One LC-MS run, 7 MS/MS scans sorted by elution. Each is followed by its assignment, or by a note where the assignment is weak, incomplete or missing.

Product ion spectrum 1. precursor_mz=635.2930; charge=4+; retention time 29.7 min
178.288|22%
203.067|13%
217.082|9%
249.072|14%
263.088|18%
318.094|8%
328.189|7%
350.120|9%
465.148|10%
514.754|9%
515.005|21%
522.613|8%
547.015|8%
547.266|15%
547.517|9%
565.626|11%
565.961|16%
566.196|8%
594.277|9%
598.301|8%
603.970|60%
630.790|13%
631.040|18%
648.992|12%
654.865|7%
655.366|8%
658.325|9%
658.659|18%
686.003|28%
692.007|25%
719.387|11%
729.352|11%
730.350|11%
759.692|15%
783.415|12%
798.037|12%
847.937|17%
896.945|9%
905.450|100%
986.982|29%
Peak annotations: -
Peptide candidates: no reliable match

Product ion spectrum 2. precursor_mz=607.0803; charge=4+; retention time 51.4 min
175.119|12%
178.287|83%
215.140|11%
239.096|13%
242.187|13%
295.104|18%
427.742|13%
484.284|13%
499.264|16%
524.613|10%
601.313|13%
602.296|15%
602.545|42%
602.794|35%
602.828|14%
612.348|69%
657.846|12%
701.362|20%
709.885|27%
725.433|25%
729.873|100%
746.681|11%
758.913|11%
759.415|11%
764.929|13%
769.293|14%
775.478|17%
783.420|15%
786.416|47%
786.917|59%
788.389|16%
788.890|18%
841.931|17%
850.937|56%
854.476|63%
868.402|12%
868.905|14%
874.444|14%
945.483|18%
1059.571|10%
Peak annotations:
y7 874.444
y8 945.483
y11^2 657.846
y12^2 701.362
y13^2 729.873
y14^2 786.416
y14^3 524.613
y15^2 850.937
b4 499.264
b5 612.348
b6 725.433
b7 854.476
b7^2 427.742
b8^2 484.284
y15-18^2 841.931
p-17^4 602.828
y14^2 iso1 786.917
Peptide candidates:
#1 VRDQLLEIGSQQLAFTHQE[+14.0157]AK (confidence 35%)
#2 none of these (confidence 65%)

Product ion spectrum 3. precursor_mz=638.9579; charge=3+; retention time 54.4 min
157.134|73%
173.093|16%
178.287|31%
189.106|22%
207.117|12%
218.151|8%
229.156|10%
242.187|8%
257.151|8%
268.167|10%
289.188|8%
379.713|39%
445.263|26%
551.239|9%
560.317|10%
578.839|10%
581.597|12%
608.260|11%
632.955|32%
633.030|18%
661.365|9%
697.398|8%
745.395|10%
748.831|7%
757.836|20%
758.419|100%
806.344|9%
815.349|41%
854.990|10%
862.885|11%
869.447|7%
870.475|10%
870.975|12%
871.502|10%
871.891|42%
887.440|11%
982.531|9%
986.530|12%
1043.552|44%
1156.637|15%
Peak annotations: -
Peptide candidates: unassigned

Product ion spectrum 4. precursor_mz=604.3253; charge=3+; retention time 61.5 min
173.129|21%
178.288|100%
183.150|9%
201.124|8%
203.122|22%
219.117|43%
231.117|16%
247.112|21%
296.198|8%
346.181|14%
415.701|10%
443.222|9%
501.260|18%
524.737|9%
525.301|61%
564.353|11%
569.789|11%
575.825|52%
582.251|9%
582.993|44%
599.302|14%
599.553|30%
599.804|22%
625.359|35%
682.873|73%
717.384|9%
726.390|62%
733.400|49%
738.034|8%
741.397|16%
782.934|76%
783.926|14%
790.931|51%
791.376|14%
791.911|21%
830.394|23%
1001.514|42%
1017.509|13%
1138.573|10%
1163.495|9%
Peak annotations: -
Peptide candidates: no reliable match

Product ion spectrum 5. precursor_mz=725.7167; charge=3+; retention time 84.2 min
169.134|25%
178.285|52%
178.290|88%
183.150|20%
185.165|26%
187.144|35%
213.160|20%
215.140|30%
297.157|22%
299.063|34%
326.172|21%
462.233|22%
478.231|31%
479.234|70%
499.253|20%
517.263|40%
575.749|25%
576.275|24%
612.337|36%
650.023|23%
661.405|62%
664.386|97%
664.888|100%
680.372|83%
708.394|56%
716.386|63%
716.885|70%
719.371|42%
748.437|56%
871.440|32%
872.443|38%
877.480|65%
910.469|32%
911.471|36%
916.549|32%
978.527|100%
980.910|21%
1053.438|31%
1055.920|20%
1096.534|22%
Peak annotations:
y5 661.405
y6 748.437
y7 877.480
y8 978.527
b2 215.140
b10 1096.534
a2 187.144
p-17^3 719.371
Peptide candidates:
#1 TLFEFTSGVNVTESPIIYR selected as M+2 (confidence 90%)
Chemical formula: C100H153N23O31 | Monoisotopic mass: 2172.1103 Da

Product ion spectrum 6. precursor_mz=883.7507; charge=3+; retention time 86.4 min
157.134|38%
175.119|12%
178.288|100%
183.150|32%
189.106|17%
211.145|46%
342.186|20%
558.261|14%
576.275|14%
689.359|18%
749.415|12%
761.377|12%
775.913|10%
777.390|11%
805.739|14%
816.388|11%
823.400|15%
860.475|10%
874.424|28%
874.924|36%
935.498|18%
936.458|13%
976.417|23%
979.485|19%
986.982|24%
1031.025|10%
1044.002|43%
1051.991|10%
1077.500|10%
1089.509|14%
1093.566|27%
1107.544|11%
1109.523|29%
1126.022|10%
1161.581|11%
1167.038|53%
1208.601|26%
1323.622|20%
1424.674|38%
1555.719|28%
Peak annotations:
y1 175.119
y8 816.388
y9 976.417
y10 1089.509
y20^2 1051.991
Peptide candidates:
#1 AAAWFAEEDTGAQVLLC[+57.0215]SEIGS[-18.0106]EGR (confidence 10%)
#2 AAAWFAEEDTGAQVLLC[+57.0215]S[-18.0106]EIGSEGR (confidence 10%)
#3 AAAWFAEEDTGAQVLLC[+57.0215]SE[-18.0106]IGSEGR (confidence 10%)
#4 AAAWFAEEDTGAQVLLC[+57.0215]SEIGSE[-18.0106]GR (confidence 10%)
#5 none of these (confidence 60%)
The fragments leave the site open.

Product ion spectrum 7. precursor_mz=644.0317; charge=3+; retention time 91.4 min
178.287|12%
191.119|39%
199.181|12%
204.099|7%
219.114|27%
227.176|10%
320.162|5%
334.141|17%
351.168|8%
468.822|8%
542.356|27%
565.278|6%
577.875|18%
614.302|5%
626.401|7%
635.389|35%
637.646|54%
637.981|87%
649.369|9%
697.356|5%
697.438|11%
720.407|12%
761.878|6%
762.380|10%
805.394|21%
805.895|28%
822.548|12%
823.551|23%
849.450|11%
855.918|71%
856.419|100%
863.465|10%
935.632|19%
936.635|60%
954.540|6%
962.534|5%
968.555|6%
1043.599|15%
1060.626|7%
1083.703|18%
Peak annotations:
y5 649.369
y6 720.407
y7 849.450
y8 962.534
b6 626.401
b7 697.438
b9 968.555
Peptide candidates:
#1 RAATILAE[+14.0157]QLEAFVDLR (confidence 35%)
#2 none of these (confidence 65%)

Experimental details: The specimen is from Escherichia coli. The study examines how the 30S ribosomal subunit is recruited to mRNAs by ribosomal protein bS1 and RNA polymerase, combining cryo-EM, single-molecule fluorescence and whole-cell cross-linking mass spectrometry. These runs are peptide size-exclusion fractions of one cross-linked E. coli sample enriched by RNA polymerase (RpoB) pull-down, each injected once or twice. The sample: fraction: peptide SEC fraction 8. Cleavage enzyme: trypsin. Recorded with HCD fragmentation (instrument: Orbitrap Fusion Lumos).